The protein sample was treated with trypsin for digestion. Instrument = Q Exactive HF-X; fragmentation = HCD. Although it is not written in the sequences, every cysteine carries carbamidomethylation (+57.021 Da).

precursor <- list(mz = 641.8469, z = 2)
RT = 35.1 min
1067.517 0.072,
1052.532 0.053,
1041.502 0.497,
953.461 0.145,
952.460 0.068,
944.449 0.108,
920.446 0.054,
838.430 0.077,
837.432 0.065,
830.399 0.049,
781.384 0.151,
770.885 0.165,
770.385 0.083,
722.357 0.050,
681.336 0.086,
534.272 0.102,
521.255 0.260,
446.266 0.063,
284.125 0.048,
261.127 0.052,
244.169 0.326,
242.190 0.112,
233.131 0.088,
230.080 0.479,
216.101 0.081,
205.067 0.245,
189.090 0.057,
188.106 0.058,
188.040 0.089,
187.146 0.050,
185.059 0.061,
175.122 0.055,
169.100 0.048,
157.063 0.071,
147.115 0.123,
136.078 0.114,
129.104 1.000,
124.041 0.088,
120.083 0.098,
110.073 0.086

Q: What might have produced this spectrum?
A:
1. LKPYGYDEGIK | confident, 99%

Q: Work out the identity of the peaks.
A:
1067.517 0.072 [none],
1052.532 0.053 [none],
1041.502 0.497 [y9+],
953.461 0.145 [none],
952.460 0.068 [none],
944.449 0.108 [y8+],
920.446 0.054 [none],
838.430 0.077 [none],
837.432 0.065 [b7+],
830.399 0.049 [none],
781.384 0.151 [y7+],
770.885 0.165 [none],
770.385 0.083 [none],
722.357 0.050 [none],
681.336 0.086 [none],
534.272 0.102 [none],
521.255 0.260 [y9++],
446.266 0.063 [y4+],
284.125 0.048 [none],
261.127 0.052 [none],
244.169 0.326 [none],
242.190 0.112 [b2+],
233.131 0.088 [none],
230.080 0.479 [none],
216.101 0.081 [none],
205.067 0.245 [none],
189.090 0.057 [none],
188.106 0.058 [none],
188.040 0.089 [none],
187.146 0.050 [none],
185.059 0.061 [none],
175.122 0.055 [none],
169.100 0.048 [none],
157.063 0.071 [none],
147.115 0.123 [y1+],
136.078 0.114 [imm Y],
129.104 1.000 [y1-H2O+],
124.041 0.088 [none],
120.083 0.098 [none],
110.073 0.086 [none]

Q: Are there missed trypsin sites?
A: The peptide contains none.